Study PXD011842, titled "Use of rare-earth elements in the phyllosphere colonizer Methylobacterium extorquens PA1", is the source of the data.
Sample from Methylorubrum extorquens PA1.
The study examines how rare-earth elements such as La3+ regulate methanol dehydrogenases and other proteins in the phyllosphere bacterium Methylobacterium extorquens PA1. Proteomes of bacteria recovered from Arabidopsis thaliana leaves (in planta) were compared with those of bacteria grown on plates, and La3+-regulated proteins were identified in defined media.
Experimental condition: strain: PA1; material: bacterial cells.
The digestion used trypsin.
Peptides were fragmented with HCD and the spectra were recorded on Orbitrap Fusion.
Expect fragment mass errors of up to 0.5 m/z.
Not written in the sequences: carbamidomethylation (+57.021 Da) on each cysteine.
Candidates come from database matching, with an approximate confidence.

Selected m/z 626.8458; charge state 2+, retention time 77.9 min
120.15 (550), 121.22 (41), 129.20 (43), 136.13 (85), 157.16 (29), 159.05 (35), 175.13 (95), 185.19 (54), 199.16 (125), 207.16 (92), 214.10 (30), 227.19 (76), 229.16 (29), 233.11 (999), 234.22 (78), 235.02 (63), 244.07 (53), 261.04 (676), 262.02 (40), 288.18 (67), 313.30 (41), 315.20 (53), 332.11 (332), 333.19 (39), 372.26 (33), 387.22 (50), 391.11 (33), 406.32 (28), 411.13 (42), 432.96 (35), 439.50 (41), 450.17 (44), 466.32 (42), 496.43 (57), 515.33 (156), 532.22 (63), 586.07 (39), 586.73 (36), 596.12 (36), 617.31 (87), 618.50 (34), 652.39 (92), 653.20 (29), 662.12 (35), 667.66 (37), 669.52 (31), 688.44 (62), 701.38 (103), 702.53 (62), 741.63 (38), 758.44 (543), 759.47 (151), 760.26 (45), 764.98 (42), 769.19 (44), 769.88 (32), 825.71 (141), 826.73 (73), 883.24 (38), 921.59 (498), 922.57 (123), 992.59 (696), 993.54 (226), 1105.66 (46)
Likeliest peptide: FLAYGWQVLR
Chance of being right: 99%
Modifications: none
Share of listed intensity explained: 63%
Bonds covered: 9 of 9
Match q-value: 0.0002
Ions assigned: imm Y at 136.13 | y1-H2O at 157.16 | imm W at 159.05 | y1 at 175.13 | a2 at 233.11 | b2 at 261.04 | y2 at 288.18 | b3 at 332.11 | y3 at 387.22 | y4 at 515.33 | y5 at 701.38 | y6 at 758.44 | y6 iso1 at 759.47 | y7 at 921.59 | y7 iso1 at 922.57 | y8 at 992.59 | y8 iso1 at 993.54 | y9 at 1105.66